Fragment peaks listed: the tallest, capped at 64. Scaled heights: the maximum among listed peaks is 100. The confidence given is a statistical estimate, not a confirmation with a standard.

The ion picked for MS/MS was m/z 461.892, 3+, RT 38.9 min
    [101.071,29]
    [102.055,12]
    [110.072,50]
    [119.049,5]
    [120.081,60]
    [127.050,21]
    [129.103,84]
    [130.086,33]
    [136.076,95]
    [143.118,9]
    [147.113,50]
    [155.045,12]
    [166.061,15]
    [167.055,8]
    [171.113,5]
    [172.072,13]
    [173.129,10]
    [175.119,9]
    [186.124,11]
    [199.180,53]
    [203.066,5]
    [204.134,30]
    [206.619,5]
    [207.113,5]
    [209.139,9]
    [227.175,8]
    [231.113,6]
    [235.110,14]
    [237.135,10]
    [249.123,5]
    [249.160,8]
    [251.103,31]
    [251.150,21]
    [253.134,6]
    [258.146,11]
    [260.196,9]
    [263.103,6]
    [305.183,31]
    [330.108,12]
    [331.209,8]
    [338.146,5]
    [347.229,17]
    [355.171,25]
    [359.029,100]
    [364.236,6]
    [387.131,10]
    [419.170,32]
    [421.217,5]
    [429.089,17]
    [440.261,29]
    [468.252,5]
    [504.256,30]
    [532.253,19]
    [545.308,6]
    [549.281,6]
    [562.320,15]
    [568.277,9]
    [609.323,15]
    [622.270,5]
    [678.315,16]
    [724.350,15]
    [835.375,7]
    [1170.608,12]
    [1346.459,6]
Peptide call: M[+15.9949]RDIQDFDSLK (50%); or M[+15.9949]RDIQDFDSIK (50%)
Annotation, taking the likeliest candidate:
    [101.071,29] = imm Q
    [102.055,12] = none
    [110.072,50] = none
    [119.049,5] = none
    [120.081,60] = imm F
    [127.050,21] = none
    [129.103,84] = y1-H2O
    [130.086,33] = y1-NH3
    [136.076,95] = none
    [143.118,9] = none
    [147.113,50] = y1
    [155.045,12] = none
    [166.061,15] = none
    [167.055,8] = none
    [171.113,5] = none
    [172.072,13] = none
    [173.129,10] = none
    [175.119,9] = none
    [186.124,11] = none
    [199.180,53] = none
    [203.066,5] = none
    [204.134,30] = none
    [206.619,5] = none
    [207.113,5] = none
    [209.139,9] = none
    [227.175,8] = none
    [231.113,6] = none
    [235.110,14] = none
    [237.135,10] = none
    [249.123,5] = none
    [249.160,8] = none
    [251.103,31] = none
    [251.150,21] = none
    [253.134,6] = none
    [258.146,11] = none
    [260.196,9] = y2
    [263.103,6] = none
    [305.183,31] = none
    [330.108,12] = none
    [331.209,8] = none
    [338.146,5] = none
    [347.229,17] = y3
    [355.171,25] = b3-CH4SO
    [359.029,100] = none
    [364.236,6] = none
    [387.131,10] = none
    [419.170,32] = b3
    [421.217,5] = none
    [429.089,17] = none
    [440.261,29] = none
    [468.252,5] = b4-CH4SO
    [504.256,30] = a4
    [532.253,19] = b4
    [545.308,6] = none
    [549.281,6] = none
    [562.320,15] = none
    [568.277,9] = none
    [609.323,15] = y5
    [622.270,5] = none
    [678.315,16] = none
    [724.350,15] = y6
    [835.375,7] = y7-NH3
    [1170.608,12] = none
    [1346.459,6] = none

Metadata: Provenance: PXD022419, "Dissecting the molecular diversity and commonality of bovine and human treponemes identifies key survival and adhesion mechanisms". Conditions of this sample: material: cell pellet. For digestion, trypsin was used. Analysis was carried out on Q Exactive.